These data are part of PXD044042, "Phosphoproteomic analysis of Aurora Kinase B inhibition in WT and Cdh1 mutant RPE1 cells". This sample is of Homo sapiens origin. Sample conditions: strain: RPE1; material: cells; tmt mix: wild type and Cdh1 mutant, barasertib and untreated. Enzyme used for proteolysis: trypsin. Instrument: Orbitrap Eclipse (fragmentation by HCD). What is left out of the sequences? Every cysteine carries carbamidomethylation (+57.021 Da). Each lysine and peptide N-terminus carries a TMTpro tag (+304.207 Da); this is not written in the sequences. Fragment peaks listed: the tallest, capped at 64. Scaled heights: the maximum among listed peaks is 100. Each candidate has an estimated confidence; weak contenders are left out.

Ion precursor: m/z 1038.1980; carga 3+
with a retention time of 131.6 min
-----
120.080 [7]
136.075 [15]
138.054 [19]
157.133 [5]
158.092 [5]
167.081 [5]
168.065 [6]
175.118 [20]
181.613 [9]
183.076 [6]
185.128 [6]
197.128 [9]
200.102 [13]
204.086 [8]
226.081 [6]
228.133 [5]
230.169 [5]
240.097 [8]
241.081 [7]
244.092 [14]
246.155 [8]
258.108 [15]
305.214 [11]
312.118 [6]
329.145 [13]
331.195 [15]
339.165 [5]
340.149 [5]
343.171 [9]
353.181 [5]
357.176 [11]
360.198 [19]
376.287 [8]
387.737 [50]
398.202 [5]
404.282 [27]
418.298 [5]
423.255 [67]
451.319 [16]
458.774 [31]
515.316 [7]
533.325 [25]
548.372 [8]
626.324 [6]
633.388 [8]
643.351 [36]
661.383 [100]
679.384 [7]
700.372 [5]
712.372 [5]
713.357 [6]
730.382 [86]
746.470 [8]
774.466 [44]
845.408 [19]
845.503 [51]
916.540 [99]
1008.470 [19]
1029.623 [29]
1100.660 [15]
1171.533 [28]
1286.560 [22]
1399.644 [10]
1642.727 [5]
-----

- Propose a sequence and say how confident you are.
  - VEQIAAIAQELNELDYYDSPSVNAR (prob. 0.99)

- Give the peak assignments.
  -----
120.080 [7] [?]
136.075 [15] [imm Y]
138.054 [19] [?]
157.133 [5] [internal IA-CO]
158.092 [5] [y1-NH3]
167.081 [5] [?]
168.065 [6] [?]
175.118 [20] [y1]
181.613 [9] [?]
183.076 [6] [?]
185.128 [6] [internal IA]
197.128 [9] [?]
200.102 [13] [internal AQ]
204.086 [8] [?]
226.081 [6] [internal NE-H2O]
228.133 [5] [internal LN]
230.169 [5] [?]
240.097 [8] [internal EQ-H2O]
241.081 [7] [?]
244.092 [14] [internal NE]
246.155 [8] [y2]
258.108 [15] [internal EQ]
305.214 [11] [cleaved tag]
312.118 [6] [?]
329.145 [13] [internal AQE]
331.195 [15] [?]
339.165 [5] [internal ELN-H2O]
340.149 [5] [?]
343.171 [9] [y3-NH3]
353.181 [5] [?]
357.176 [11] [internal ELN]
360.198 [19] [y3]
376.287 [8] [a1]
387.737 [50] [?]
398.202 [5] [internal PSVN]
404.282 [27] [b1]
418.298 [5] [?]
423.255 [67] [?]
451.319 [16] [?]
458.774 [31] [?]
515.316 [7] [b2-H2O]
533.325 [25] [b2]
548.372 [8] [?]
626.324 [6] [y6-NH3]
633.388 [8] [a3]
643.351 [36] [y6]
661.383 [100] [b3]
679.384 [7] [?]
700.372 [5] [?]
712.372 [5] [y7-H2O]
713.357 [6] [y7-NH3]
730.382 [86] [y7]
746.470 [8] [a4]
774.466 [44] [b4]
845.408 [19] [y8]
845.503 [51] [b5]
916.540 [99] [b6]
1008.470 [19] [y9]
1029.623 [29] [b7]
1100.660 [15] [b8]
1171.533 [28] [y10]
1286.560 [22] [y11]
1399.644 [10] [y12]
1642.727 [5] [y14]
-----